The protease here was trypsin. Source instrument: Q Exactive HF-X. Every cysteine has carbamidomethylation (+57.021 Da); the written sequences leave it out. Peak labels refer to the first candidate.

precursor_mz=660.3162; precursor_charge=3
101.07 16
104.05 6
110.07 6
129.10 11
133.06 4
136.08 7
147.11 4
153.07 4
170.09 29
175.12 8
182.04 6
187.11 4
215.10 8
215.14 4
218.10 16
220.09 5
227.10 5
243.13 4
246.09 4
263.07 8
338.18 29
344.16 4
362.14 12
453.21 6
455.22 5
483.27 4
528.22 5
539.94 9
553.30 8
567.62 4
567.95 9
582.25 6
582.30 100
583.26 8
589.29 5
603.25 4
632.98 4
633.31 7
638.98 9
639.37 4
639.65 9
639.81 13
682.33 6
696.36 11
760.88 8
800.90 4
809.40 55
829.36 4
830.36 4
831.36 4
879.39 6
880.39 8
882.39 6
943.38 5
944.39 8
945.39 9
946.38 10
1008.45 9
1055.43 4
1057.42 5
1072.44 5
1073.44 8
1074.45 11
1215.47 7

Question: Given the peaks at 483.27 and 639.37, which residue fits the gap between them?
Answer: Here the gap is 156.10, a match for arginine (R) with its residue mass of 156.10.

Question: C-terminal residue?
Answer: Arginine, symbol R.

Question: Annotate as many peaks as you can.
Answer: 175.12 y1+, 483.27 y5+, 639.37 y6+, 582.30 y12++, 639.81 y13++, 696.36 y14++, 760.88 y15++, 809.40 y16++, 539.94 y16+++, 215.10 b2+, 362.14 b3+, 800.90 y16-NH3++, 187.11 a2+, 638.98 p-CH4SO+++, 455.22 internal PELD, 104.05 imm. M

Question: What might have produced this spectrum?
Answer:
1. VDM(ox)PELDPSGAPDRPGGPR: very high, 99%